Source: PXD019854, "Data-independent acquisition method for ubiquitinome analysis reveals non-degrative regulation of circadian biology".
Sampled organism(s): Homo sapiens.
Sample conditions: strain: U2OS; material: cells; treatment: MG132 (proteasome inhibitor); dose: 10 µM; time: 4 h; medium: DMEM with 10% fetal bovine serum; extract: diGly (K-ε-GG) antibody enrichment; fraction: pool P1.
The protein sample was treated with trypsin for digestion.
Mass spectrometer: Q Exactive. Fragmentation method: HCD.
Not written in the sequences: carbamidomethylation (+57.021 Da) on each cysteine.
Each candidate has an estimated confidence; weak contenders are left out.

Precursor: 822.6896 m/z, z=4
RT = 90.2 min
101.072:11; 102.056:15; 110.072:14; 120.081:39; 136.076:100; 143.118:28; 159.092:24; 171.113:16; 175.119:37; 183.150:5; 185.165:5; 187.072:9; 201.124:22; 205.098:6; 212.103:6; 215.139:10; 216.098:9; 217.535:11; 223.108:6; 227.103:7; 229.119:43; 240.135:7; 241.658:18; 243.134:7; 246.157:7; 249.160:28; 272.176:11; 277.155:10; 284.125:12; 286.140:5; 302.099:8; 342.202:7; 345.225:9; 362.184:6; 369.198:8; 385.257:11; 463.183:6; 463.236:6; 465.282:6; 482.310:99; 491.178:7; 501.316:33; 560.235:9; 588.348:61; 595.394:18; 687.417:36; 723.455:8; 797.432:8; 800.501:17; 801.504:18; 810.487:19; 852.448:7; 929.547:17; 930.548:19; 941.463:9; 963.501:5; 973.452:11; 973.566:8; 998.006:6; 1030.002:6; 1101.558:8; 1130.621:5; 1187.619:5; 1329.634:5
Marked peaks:
* 175.119 = y1 +R
* 385.257 = y3 +PL
* 482.310 = y4 +P
* 241.658 = y4(2+)
* 595.394 = y5 +L
* 723.455 = y6 +Q
* 810.487 = y7 +S
* 362.184 = b3 +[-17.0265]-QHL
* 1130.621 = b8
* 963.501 = b16(2+)
* 1101.558 = b18(2+) +FE
* 465.282 = y4-NH3
* 284.125 = int. PEG
* 463.183 = int. EGFE
* 560.235 = int. PEGFE
* 101.072 = Imm-Q
* 102.056 = Imm-E
* 110.072 = Imm-H
* 120.081 = Imm-F
* 136.076 = Imm-Y
Sequences that fit:
- [-17.0265]-QHLLHYK[+114.0429]LPNSTLPEGFELYSQLPPLR 90%
Modified residues: cyclisation to pyroglutamate on the N-terminus and a diglycine remnant of ubiquitin on K7 | Molecular formula: C153H231N39O42 | Calculated monoisotopic mass: 3286.7139 Da | Precursor mass error: +4.7 ppm | Explained intensity: 43% | Backbone bonds with an ion: 10 of 26 | Taxon: Homo sapiens | Precursor neutral mass: 3286.729 Da